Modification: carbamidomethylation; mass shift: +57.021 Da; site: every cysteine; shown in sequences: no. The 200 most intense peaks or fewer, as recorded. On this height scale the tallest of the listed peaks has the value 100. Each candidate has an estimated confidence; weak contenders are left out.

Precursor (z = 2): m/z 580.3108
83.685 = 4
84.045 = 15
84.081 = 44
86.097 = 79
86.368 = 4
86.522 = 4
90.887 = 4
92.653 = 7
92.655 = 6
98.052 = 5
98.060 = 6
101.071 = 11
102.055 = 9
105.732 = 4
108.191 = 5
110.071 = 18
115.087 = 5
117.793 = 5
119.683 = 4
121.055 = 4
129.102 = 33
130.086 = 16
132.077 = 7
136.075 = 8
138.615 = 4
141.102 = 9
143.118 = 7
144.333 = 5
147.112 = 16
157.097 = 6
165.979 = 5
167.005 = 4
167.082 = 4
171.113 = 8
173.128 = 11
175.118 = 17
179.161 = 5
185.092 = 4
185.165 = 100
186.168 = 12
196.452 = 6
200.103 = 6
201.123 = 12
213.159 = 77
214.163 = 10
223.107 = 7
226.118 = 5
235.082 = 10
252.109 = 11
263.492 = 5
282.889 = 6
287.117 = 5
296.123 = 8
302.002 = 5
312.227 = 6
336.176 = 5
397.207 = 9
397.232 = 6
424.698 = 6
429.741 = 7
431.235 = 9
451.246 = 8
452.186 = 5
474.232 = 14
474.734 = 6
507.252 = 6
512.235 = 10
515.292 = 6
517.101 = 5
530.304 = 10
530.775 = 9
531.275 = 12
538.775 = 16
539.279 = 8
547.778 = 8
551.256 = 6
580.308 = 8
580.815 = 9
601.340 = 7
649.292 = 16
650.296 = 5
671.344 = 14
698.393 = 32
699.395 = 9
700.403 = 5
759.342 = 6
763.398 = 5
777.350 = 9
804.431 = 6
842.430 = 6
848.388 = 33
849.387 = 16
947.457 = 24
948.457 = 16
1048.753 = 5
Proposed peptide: VLVAQHDSYK
Conf.: 99%
Competing matches: n/a
Mods: none
Error: +3.2 ppm
Matched intensity: 62%
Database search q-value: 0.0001
Source protein: Electron transfer flavoprotein subunit alpha, mitochondrial (ETFA, A0A671XRW6)
Protein positions: 136-145
Residues whose order the peaks leave open: S8-Y9
Peak annotations:
147.112 → y1
397.207 → y3
512.235 → y4
649.292 → y5
777.350 → y6
848.388 → y7
424.698 → y7++
947.457 → y8
474.232 → y8++
530.775 → y9++
213.159 → b2
312.227 → b3
507.252 → b9++
129.102 → y1-H2O
130.086 → y1-NH3
759.342 → y6-H2O
185.165 → a2
580.308 → p++
143.118 → int VA-CO
171.113 → int VA
200.103 → int AQ
452.186 → int AQHD
84.045 → immonium Q-NH3
84.081 → immonium K-NH3
86.097 → immonium L/I
101.071 → immonium Q
110.071 → immonium H
136.075 → immonium Y
186.168 → a2 iso1
214.163 → b2 iso1
474.734 → y8++ iso1
531.275 → y9++ iso1
580.815 → p++ iso1
650.296 → y5 iso1
849.387 → y7 iso1
948.457 → y8 iso1

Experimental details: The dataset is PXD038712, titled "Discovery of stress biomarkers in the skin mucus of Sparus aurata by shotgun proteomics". Sample from Sparus aurata. Sample conditions: material: skin mucus; treatment: hypoxia. The peptides result from digestion with trypsin. Mass spectrometer used: Q Exactive.